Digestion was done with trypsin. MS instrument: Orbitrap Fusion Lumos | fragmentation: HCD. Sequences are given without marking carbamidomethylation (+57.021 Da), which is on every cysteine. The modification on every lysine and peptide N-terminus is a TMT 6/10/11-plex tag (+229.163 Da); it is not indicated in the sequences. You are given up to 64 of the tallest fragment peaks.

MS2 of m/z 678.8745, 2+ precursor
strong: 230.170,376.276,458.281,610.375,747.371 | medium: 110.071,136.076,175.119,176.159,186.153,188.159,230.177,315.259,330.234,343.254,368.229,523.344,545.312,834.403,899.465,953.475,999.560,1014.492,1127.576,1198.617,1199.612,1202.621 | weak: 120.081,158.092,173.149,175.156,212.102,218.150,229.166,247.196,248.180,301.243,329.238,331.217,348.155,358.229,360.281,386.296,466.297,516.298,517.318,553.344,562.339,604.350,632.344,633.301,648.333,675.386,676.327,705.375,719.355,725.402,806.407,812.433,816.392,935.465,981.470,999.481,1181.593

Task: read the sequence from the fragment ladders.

Precursor record: m/z 678.8745 | charge 2+ | neutral mass 1355.734 Da.

y series | from C-terminus | start H2O + H+ (19.018):
y1 376.276: +357.258 = K(+229.16)
y2 523.344: +147.068 = F
y3 610.375: +87.031 = S
y4 725.402: +115.027 = D
y5 812.433: +87.031 = S
y6 899.465: +87.032 = S
y7 1014.492: +115.027 = D
Last y -> MH+ (whole peptide): 342.25 = L/I with the terminal +229.16

b ladder (N-terminus first), start = proton (1.007):
b1 343.254: +342.247 = L/I with the terminal +229.16
b2 458.281: +115.027 = D
b3 545.312: +87.031 = S
b4 632.344: +87.032 = S
b5 747.371: +115.027 = D
b6 834.403: +87.032 = S
b7 981.470: +147.067 = F
Between the last b ion and the whole peptide (MH+ - H2O): 357.26 = K(+229.16)

Peptide matched to the spectrum: LDSSDSFK, computed mass 1355.734 Da. Note that the steps do not separate L from I.

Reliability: 99%
Annotated peaks: y1 = 376.28, y2 = 523.34, y3 = 610.38, y4 = 725.40, y5 = 812.43, y6 = 899.47, y7 = 1014.49, b1 = 343.25, b2 = 458.28, b3 = 545.31, b4 = 632.34, b5 = 747.37, b6 = 834.40, b7 = 981.47, b6-H2O = 816.39, a1 = 315.26, a3 = 517.32, a4 = 604.35, a6 = 806.41, a7 = 953.48, imm. F = 120.08, whole tag = 230.17